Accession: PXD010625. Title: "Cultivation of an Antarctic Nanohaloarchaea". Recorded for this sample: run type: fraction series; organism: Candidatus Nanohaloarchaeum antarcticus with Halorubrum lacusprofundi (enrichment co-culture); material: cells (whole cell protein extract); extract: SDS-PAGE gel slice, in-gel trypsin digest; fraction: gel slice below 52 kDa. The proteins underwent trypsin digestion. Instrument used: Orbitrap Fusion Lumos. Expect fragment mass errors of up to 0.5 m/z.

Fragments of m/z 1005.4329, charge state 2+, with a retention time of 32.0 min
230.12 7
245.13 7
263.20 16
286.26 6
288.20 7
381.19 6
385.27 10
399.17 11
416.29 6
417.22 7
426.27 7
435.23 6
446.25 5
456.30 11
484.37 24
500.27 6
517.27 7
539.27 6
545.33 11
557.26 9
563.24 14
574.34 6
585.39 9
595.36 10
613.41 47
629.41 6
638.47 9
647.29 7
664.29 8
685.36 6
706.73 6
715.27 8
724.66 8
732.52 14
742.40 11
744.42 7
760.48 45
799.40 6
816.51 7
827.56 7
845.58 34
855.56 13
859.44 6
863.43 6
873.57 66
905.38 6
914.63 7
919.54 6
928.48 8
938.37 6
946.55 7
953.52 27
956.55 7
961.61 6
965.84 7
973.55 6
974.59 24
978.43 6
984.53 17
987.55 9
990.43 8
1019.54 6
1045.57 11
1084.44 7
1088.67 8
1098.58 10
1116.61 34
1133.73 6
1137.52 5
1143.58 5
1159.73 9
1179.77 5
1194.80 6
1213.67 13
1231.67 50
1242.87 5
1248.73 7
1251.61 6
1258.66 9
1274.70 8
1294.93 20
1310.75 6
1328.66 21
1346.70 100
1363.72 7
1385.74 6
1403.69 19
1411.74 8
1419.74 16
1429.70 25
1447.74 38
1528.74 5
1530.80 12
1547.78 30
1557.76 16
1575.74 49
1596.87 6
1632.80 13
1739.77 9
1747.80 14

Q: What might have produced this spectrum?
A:
1. ERVVEFLENDDTQGDDE: 99%

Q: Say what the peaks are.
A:
- 263.20: y2+ +DE
- 435.23: y4+ +GD
- 563.24: y5+ +Q
- 664.29: y6+ +T
- 1137.52: y10+
- 286.26: b2+ +ER
- 385.27: b3+ +V
- 484.37: b4+ +V
- 613.41: b5+ +E
- 760.48: b6+ +F
- 873.57: b7+ +L
- 1116.61: b9+ +EN
- 1231.67: b10+ +D
- 1346.70: b11+ +D
- 1447.74: b12+ +T
- 724.66: b12++
- 1575.74: b13+ +Q
- 1632.80: b14+ +G
- 1747.80: b15+ +D
- 245.13: y2-H2O+
- 417.22: y4-H2O+
- 545.33: y5-H2O+
- 647.29: y6-NH3+
- 990.43: y9-H2O+
- 595.36: b5-H2O+
- 742.40: b6-H2O+
- 855.56: b7-H2O+
- 984.53: b8-H2O+
- 1098.58: b9-H2O+
- 1213.67: b10-H2O+
- 1328.66: b11-H2O+
- 1429.70: b12-H2O+
- 1557.76: b13-H2O+
- 456.30: a4+
- 585.39: a5+
- 732.52: a6+
- 845.58: a7+
- 974.59: a8+
- 1088.67: a9+
- 1419.74: a12+
- 1547.78: a13+

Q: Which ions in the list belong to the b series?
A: b2, b3, b4, b5, b6, b7, b9, b10, b11, b12, b13, b14 and b15.

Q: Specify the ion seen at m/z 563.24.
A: m/z 563.24: y5+, the last 5 residues (QGDDE), charge 1+.

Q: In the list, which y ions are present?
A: y2, y4, y5, y6 and y10.